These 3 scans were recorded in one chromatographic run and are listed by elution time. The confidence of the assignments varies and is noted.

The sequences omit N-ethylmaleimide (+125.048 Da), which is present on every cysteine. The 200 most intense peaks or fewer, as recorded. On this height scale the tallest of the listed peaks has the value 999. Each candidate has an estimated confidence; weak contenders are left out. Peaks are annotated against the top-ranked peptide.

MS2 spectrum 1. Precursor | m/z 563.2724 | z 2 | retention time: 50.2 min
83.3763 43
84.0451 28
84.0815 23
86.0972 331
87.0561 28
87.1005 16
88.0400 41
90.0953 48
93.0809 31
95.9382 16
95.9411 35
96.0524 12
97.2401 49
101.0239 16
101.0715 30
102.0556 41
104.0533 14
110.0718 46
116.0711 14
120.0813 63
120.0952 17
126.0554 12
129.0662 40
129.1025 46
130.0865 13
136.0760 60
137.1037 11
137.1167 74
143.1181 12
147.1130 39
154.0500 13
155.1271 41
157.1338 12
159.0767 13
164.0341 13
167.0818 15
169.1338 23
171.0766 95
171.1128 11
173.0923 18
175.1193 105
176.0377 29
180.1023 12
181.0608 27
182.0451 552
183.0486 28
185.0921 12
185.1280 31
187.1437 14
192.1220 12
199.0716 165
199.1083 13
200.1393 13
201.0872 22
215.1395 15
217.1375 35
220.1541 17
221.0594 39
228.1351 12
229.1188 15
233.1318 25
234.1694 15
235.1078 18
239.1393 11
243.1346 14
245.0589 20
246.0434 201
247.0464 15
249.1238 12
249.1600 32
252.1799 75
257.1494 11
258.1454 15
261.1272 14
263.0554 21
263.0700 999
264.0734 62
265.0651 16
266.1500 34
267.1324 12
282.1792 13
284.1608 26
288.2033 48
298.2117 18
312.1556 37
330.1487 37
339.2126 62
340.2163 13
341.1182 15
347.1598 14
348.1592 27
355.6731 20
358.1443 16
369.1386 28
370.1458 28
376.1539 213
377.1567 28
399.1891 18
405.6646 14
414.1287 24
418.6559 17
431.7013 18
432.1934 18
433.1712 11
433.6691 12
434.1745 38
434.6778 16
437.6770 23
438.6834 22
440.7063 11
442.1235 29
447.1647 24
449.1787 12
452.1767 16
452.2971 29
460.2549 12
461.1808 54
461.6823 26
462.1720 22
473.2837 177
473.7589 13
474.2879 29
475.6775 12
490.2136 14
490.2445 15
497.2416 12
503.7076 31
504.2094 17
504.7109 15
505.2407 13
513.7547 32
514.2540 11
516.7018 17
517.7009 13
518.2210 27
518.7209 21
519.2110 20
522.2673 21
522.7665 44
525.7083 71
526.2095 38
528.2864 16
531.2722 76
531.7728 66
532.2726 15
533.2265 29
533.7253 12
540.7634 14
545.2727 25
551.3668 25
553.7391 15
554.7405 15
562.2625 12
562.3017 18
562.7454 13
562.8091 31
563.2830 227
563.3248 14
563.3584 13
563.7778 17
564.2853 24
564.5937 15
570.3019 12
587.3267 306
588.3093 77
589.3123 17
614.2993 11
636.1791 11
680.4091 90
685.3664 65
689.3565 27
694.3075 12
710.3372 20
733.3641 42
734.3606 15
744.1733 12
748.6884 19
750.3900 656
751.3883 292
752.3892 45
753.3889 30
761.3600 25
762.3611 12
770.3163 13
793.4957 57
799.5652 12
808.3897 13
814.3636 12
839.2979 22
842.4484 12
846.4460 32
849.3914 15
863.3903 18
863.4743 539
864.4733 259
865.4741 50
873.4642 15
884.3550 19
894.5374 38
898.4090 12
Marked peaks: 175.1193 y1 +R, 288.2033 y2 +L, 473.2837 y4 +GQ, 587.3267 y5 +N, 750.3900 y6 +Y, 863.4743 y7 +I, 263.0700 b2 +DM[Oxidation], 376.1539 b3 +I, 570.3019 y5-NH3, 733.3641 y6-NH3, 846.4460 y7-NH3, 497.2416 y8-NH3^2+, 199.0716 b2-CH4SO, 245.0589 b2-H2O, 312.1556 b3-CH4SO, 358.1443 b3-H2O, 88.0400 a1, 348.1592 a3, 531.2722 precursor-CH4SO^2+, 233.1318 internal M[Oxidation]I-CO, 261.1272 internal M[Oxidation]I, 84.0451 imm Q-NH3, 86.0972 imm L/I, 87.0561 imm N, 101.0715 imm Q, 104.0533 imm M, 136.0760 imm Y, 87.1005 imm L/I isotope, 264.0734 b2 isotope, 377.1567 b3 isotope, 474.2879 y4 isotope, 531.7728 precursor-CH4SO^2+ isotope, 532.2726 precursor-CH4SO^2+ 2nd isotope, 734.3606 y6-NH3 isotope, 751.3883 y6 isotope, 752.3892 y6 2nd isotope, 753.3889 y6 3rd isotope, 864.4733 y7 isotope, 865.4741 y7 2nd isotope
Call: DM[Oxidation]IYNGQLR (fairly high, 95%)
Precursor error: +1.6 ppm
Bond coverage: 6 of 8
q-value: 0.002
Source protein: Inosine-5'-monophosphate dehydrogenase (ras, Q07152)

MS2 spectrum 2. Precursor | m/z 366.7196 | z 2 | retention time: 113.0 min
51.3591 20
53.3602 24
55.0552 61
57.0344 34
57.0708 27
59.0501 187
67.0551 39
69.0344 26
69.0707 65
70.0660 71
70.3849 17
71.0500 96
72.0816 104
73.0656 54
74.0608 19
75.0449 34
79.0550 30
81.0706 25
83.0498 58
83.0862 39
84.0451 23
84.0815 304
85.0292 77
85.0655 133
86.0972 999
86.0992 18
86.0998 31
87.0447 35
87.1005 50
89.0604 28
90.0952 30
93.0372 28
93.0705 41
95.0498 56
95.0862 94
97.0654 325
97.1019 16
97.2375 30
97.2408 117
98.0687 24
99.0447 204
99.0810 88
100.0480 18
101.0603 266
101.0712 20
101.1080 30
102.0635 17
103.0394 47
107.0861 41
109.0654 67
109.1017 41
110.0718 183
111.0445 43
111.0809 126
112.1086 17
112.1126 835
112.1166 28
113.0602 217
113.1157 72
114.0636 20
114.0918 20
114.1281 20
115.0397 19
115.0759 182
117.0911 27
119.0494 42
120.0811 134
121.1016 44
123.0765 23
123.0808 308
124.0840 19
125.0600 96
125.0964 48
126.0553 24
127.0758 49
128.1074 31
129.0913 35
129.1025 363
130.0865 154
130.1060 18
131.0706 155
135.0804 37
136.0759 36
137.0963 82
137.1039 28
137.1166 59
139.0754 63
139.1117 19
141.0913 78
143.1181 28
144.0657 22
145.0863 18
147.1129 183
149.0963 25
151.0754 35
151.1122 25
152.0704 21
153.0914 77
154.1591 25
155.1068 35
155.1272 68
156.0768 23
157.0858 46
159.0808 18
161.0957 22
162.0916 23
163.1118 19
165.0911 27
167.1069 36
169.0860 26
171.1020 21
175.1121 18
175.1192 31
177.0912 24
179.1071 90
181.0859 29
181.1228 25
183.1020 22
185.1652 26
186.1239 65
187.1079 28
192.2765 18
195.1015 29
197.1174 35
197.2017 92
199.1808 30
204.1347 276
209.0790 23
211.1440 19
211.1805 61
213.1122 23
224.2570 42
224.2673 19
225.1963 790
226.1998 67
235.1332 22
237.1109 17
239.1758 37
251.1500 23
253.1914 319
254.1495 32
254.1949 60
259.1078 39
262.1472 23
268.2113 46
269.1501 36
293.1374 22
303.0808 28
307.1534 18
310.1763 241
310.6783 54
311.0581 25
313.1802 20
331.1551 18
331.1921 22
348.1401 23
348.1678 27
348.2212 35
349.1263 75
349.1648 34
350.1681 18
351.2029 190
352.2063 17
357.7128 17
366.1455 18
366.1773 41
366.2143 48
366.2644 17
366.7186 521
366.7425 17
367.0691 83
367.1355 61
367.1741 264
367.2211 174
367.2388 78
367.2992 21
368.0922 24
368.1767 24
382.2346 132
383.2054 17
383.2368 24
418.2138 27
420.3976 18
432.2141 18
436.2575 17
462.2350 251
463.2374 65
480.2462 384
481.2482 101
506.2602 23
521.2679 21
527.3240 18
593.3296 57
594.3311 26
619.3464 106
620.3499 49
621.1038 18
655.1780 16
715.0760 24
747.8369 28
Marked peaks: none
Call: unknown

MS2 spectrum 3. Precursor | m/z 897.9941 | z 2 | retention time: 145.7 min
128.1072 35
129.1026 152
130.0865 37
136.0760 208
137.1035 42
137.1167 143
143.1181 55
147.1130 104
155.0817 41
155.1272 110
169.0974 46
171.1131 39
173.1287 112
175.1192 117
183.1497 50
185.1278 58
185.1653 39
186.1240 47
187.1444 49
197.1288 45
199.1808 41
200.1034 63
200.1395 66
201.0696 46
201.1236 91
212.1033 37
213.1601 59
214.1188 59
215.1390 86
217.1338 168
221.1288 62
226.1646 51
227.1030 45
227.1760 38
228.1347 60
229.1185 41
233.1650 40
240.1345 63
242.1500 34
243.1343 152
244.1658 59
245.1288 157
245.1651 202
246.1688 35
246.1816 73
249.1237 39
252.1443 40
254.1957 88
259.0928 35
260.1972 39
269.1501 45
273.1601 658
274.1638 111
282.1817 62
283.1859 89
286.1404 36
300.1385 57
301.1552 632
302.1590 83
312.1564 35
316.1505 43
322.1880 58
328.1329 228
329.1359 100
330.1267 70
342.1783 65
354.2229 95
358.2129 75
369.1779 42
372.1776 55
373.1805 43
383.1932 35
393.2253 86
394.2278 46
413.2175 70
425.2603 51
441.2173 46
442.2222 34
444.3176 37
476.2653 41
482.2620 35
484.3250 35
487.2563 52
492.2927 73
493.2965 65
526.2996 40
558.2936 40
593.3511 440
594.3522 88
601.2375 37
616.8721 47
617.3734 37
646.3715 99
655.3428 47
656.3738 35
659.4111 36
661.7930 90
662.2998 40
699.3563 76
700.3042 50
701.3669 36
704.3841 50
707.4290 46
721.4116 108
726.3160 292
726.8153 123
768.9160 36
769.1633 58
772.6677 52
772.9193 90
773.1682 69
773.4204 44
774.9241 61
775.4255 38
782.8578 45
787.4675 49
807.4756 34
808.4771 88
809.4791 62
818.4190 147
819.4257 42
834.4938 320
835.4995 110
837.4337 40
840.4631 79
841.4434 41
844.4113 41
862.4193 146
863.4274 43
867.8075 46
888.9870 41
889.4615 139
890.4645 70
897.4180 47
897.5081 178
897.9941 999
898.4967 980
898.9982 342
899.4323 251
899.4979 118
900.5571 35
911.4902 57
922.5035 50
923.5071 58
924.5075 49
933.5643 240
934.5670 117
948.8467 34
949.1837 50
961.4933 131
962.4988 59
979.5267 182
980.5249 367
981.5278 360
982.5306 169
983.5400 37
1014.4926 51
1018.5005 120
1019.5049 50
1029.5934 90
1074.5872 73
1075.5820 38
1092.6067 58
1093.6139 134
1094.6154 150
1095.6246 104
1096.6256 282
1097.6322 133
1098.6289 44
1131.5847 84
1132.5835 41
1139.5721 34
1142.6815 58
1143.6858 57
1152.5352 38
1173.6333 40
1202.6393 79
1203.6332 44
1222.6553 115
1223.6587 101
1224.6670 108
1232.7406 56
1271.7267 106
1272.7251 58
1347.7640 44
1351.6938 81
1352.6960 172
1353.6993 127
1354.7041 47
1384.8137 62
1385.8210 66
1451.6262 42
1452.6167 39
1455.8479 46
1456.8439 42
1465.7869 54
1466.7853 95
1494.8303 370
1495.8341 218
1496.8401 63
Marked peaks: none
Call: not identified

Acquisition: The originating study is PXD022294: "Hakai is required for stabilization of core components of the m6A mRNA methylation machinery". The sample was sourced from Drosophila melanogaster. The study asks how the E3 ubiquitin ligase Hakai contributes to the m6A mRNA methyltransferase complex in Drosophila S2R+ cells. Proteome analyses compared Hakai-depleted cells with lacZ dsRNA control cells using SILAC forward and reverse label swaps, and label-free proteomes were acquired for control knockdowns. Sample details: strain: S2R+; material: cells; silac mix: Hakai knockdown (heavy) vs lacZ control knockdown (light), forward. Digestion protease: trypsin. Mass spectrometer Q Exactive Plus, fragmentation HCD.